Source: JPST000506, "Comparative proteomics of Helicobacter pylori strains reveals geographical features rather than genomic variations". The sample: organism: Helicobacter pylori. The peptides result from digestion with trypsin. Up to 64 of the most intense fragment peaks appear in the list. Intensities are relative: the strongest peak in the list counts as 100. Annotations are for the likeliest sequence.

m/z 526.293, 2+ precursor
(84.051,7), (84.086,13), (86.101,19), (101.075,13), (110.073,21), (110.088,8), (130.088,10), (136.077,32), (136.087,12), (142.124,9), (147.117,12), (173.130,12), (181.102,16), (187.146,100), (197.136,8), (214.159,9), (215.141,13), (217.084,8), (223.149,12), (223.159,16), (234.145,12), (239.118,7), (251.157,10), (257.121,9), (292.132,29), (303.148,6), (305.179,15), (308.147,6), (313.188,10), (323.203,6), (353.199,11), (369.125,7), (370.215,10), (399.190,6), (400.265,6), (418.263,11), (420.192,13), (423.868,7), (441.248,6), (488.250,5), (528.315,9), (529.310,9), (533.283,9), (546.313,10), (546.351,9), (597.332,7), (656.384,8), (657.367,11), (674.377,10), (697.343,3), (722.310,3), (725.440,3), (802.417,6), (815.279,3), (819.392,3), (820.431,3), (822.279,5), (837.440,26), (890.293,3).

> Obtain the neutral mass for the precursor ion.
It is 1050.571 Da, since (m/z − 1.00728) × 2 gives that value.

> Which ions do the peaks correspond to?
234.145: y2 +SK; 305.179: y3 +A; 418.263: y4 +L; 546.313: y5 +Q; 674.377: y6 +Q; 837.440: y7 +Y; 215.141: b2 +TI; 130.088: y1-NH3; 528.315: y5-H2O; 488.250: b4-H2O; 187.146: a2; 313.188: internal QLA; 136.077: immonium Y

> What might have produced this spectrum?
TIYQQLASK
Match confidence: 0.99

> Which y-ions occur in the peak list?
y2, y3, y4, y5, y6 and y7.

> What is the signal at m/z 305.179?
Identity of m/z 305.179: y3 - the last 3 residues (ASK), charge 1+.

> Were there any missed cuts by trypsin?
Zero.

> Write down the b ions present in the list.
b2.